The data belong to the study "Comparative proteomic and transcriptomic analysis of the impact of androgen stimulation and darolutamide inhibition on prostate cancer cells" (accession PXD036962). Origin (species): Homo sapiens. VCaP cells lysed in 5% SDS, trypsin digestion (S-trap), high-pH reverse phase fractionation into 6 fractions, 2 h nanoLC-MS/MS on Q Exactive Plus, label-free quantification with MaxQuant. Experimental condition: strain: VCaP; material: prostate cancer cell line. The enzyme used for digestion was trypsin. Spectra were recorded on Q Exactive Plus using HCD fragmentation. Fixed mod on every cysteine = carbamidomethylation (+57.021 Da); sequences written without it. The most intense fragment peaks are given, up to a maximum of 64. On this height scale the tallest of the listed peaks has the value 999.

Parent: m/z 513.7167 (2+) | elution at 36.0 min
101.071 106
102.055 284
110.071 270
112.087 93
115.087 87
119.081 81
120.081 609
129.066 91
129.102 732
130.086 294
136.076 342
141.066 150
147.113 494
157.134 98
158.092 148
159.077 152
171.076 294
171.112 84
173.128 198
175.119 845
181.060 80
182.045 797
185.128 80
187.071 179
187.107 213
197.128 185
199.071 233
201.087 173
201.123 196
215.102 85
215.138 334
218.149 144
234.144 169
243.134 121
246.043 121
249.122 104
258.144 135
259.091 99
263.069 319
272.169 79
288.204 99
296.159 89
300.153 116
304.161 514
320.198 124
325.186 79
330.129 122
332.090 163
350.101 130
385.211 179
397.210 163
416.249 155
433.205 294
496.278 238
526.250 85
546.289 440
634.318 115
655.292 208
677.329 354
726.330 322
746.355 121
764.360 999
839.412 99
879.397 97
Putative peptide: DM[+15.9949]SMLEER
Match confidence: 99%
Chemical formula: C39H67N11O17S2; Calculated mass: 1025.4158 Da; Share of listed intensity explained: 34%; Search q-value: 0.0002; Protein: Cytoskeleton-associated protein 5 (CKAP5, Q14008); Location: 1412-1419; Neutral mass: 1025.419 Da
Identified fragments: immonium E at 102.06, immonium R-NH3 at 112.09, y1-NH3 at 158.09, y1 at 175.12, b2-CH4SO at 199.07, b2 at 263.07, y2 at 304.16, b3-H2O at 332.09, b3 at 350.10, y3 at 433.21, y4 at 546.29, y5 at 677.33, y6-H2O at 746.36, y6 at 764.36